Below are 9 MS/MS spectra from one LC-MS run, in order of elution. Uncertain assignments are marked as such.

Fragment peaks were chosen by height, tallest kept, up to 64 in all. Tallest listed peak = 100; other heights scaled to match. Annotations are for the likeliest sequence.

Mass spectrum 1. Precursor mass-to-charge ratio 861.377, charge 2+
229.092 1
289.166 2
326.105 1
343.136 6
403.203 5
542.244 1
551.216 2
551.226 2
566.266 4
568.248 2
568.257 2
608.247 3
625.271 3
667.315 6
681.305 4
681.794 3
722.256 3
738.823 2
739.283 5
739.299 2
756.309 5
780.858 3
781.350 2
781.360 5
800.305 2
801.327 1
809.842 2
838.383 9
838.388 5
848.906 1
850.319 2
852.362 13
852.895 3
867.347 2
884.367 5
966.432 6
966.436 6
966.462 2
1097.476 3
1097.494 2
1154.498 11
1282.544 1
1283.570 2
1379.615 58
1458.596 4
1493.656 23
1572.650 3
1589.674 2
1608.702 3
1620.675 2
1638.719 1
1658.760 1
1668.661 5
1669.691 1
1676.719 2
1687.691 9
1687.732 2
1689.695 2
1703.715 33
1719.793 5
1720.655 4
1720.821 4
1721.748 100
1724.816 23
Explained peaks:
m/z 229.092: b2
m/z 289.166: y3
m/z 326.105: b3-NH3
m/z 343.136: b3
m/z 403.203: y4
m/z 551.216: b5-NH3
m/z 566.266: y5
m/z 568.248: b5
m/z 608.247: b6-NH3
m/z 625.271: b6
m/z 667.315: y6
m/z 681.305: y13-H2O^2
m/z 681.794: y13-NH3^2
m/z 738.823: y14-NH3^2
m/z 739.283: b7-NH3
m/z 756.309: b7
m/z 781.360: y7
m/z 838.383: y8
m/z 852.362: p-H2O^2
m/z 867.347: b8-NH3
m/z 884.367: b8
m/z 966.436: y9
m/z 1097.476: y10
m/z 1154.498: y11
m/z 1282.544: y12
m/z 1379.615: y13
m/z 1493.656: y14
m/z 1589.674: y15-H2O
m/z 1721.748: p
Possible identities: {"NNNPQGMQGNTYNGGR": 0.99}
Matched intensity: 66%
Organism: Chryseobacterium nematophagum
Precursor neutral mass: 1720.739 Da

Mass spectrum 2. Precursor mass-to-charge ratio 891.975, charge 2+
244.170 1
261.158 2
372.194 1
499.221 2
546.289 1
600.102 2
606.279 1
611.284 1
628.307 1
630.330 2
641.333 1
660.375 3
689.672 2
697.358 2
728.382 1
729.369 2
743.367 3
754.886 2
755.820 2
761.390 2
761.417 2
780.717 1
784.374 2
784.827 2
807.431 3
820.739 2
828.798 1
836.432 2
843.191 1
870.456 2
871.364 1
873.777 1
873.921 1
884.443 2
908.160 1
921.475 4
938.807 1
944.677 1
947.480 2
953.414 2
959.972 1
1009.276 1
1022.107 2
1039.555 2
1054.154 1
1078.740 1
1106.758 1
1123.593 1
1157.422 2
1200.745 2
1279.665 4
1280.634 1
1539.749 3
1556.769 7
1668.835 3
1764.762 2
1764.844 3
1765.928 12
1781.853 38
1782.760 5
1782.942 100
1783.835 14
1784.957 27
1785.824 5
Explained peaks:
m/z 261.158: y2
m/z 372.194: y3-NH3
m/z 641.333: b11^2
m/z 660.375: y6
m/z 697.358: y12^2
m/z 761.417: b6
m/z 807.431: y7
m/z 921.475: y8
m/z 1123.593: b9
m/z 1279.665: y11
m/z 1539.749: y13-NH3
m/z 1556.769: y13
m/z 1782.942: p
Possible identities: {"LLYNKETNFGTIQNK": 0.90}
Matched intensity: 43%
Organism: Chryseobacterium nematophagum
Precursor neutral mass: 1781.935 Da

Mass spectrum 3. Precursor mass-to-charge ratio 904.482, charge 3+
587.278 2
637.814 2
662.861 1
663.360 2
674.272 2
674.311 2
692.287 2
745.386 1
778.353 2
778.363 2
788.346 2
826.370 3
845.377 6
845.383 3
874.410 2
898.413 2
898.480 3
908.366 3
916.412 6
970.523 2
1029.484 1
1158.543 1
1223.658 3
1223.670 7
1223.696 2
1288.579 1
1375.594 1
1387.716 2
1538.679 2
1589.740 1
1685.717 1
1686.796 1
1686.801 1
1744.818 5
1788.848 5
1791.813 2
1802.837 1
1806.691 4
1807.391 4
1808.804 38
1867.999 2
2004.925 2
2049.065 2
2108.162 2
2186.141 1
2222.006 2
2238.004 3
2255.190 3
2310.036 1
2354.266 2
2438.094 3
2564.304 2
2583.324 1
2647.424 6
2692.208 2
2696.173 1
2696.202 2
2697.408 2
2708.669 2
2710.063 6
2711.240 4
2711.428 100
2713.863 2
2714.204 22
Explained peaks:
m/z 637.814: b11^2
m/z 662.861: y12^2
m/z 663.360: y5
m/z 898.480: p-H2O^3
m/z 970.523: y8
m/z 1223.670: y11
m/z 1387.716: b12
m/z 2049.065: b19
m/z 2108.162: y19
m/z 2186.141: b20
m/z 2255.190: y20
m/z 2354.266: y21
m/z 2711.428: p
Possible identities: {"EEVVM(ox)KLDVTNLTPGVHAVHIHEK": 0.90}
Matched intensity: 42%
Organism: Chryseobacterium nematophagum
Precursor neutral mass: 2710.424 Da

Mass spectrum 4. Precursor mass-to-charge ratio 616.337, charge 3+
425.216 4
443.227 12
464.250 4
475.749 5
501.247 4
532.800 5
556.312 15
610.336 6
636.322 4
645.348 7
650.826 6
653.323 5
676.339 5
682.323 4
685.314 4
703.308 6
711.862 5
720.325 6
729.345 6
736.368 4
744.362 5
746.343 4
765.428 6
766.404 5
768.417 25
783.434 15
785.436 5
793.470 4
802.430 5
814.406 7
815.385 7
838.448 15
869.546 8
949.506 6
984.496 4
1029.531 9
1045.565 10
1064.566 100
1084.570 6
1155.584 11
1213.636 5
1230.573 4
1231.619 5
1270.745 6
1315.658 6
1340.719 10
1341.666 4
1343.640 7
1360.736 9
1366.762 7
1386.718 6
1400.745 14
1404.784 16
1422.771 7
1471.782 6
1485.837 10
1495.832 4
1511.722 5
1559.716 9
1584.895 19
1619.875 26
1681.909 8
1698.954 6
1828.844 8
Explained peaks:
m/z 425.216: b4-H2O
m/z 443.227: b4
m/z 475.749: y9-NH3^2
m/z 556.312: b5
m/z 610.336: p-H2O^3
m/z 653.323: b6-NH3
m/z 765.428: b7-H2O
m/z 768.417: y7
m/z 783.434: b7
m/z 1064.566: y10
m/z 1404.784: y13
m/z 1619.875: y15
Possible identities: {"NISQLNIPQAGGGFFKR": 0.90}
Matched intensity: 41%
Precursor neutral mass: 1845.989 Da

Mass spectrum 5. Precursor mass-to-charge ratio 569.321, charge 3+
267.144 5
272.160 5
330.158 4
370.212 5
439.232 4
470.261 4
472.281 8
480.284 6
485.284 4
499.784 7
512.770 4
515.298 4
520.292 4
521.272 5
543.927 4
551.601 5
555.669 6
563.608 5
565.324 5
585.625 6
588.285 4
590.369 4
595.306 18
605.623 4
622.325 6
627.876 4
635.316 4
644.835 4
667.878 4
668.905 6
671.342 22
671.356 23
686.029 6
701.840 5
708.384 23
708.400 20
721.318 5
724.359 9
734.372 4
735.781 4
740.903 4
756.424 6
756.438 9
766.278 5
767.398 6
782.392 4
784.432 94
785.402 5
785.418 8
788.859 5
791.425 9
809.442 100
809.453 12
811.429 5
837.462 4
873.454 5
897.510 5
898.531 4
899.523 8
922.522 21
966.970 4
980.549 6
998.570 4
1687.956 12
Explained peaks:
m/z 272.160: TGL internal
m/z 480.284: y4
m/z 499.784: b9^2
m/z 595.306: y5
m/z 671.342: b6
m/z 708.400: y6
m/z 756.438: a7
m/z 767.398: b7-NH3
m/z 784.432: b7
m/z 791.425: y7-H2O
m/z 809.442: y7
m/z 897.510: b8
m/z 922.522: y8
m/z 980.549: b9-H2O
m/z 998.570: b9
Possible identities: {"LRDQTGLITLDLGYK": 0.90}
Matched intensity: 53%
Precursor neutral mass: 1704.941 Da

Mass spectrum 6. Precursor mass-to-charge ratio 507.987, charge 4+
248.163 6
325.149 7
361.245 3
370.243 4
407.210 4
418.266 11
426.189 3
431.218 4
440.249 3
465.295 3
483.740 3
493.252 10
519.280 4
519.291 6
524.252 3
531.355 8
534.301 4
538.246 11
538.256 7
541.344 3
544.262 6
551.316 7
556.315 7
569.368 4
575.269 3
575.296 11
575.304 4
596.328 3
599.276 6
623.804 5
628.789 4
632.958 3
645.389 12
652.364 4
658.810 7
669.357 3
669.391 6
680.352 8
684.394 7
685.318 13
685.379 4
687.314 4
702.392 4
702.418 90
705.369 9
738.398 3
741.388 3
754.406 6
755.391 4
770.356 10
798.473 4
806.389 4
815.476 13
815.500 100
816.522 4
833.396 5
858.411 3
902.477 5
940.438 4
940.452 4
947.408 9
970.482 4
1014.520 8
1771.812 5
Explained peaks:
m/z 407.210: y3
m/z 538.246: y4
m/z 599.276: b10^2
m/z 685.318: y5
m/z 947.408: y7
m/z 1771.812: y14
Possible identities: {"AWTELKDTHDFFMMTR": 0.90}
Matched intensity: 9%
Organism: Chryseobacterium nematophagum
Precursor neutral mass: 2027.919 Da

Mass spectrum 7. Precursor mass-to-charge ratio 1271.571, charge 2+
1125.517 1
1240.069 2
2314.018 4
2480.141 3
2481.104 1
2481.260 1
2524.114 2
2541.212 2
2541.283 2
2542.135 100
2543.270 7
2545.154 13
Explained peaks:
m/z 2314.018: y18
m/z 2542.135: p
Possible identities: {"DIPFFGFTDEQM(ox)EEYM(ox)KLNR": 0.60, "another sequence or form": 0.40}
Precursor neutral mass: 2541.127 Da

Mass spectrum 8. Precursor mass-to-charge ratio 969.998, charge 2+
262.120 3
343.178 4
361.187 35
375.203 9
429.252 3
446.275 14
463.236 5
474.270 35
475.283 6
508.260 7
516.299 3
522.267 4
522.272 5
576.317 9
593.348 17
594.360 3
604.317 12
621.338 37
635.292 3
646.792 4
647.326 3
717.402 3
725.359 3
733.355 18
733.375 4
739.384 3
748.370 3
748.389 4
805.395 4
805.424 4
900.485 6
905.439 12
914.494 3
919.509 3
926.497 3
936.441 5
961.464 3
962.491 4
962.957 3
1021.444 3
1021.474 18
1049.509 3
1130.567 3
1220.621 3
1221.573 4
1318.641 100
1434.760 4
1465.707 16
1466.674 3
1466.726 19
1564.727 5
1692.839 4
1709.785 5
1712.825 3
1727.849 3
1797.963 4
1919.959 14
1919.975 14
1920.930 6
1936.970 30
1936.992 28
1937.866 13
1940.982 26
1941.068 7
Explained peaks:
m/z 262.120: FN internal
m/z 343.178: b3-H2O
m/z 361.187: b3
m/z 375.203: FNI internal
m/z 446.275: a4
m/z 474.270: b4
m/z 522.272: FNIF internal
m/z 593.348: a5
m/z 604.317: b5-NH3
m/z 621.338: b5
m/z 635.292: y6
m/z 733.355: y14^2
m/z 748.370: y7
m/z 805.395: y8
m/z 805.424: b7
m/z 1021.474: y10
m/z 1318.641: y13
m/z 1465.707: y14
m/z 1692.839: y16
Possible identities: {"VFNIFPSIDTGIC(cam)AASAR": 0.99}
Matched intensity: 53%
Organism: Chryseobacterium nematophagum
Precursor neutral mass: 1937.981 Da

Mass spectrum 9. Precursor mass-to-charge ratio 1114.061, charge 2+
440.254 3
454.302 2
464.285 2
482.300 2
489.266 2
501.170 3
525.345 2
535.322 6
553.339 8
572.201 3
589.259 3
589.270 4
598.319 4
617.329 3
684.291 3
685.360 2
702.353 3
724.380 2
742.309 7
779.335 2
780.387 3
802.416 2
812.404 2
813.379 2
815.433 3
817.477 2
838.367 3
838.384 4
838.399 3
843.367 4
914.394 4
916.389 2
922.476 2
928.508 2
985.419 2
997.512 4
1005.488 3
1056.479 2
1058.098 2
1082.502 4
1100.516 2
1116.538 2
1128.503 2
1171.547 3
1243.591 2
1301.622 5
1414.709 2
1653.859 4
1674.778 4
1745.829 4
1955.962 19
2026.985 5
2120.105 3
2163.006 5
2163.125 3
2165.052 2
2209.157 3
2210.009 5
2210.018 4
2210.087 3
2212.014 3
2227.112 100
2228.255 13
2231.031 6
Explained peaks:
m/z 454.302: a5
m/z 464.285: b5-H2O
m/z 482.300: b5
m/z 489.266: y4
m/z 535.322: b6-H2O
m/z 553.339: b6
m/z 617.329: y5
m/z 780.387: y6
m/z 1005.488: y17-NH3^2
m/z 1674.778: y13
m/z 1745.829: y14
m/z 1955.962: y16
m/z 2026.985: y17
m/z 2227.112: p
Possible identities: {"LSAPIAPFFM(ox)DQLYQDLNK": 0.90}
Matched intensity: 50%
Organism: Chryseobacterium nematophagum
Precursor neutral mass: 2226.107 Da

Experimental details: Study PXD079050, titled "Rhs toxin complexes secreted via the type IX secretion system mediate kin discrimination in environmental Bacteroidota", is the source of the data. The material is from Chryseobacterium nematophagum. The sample: material: culture supernatant (secreted proteins); time: overnight culture; extract: TCA precipitation. Proteins were cut into peptides with trypsin. Acquisition instrument: timsTOF HT.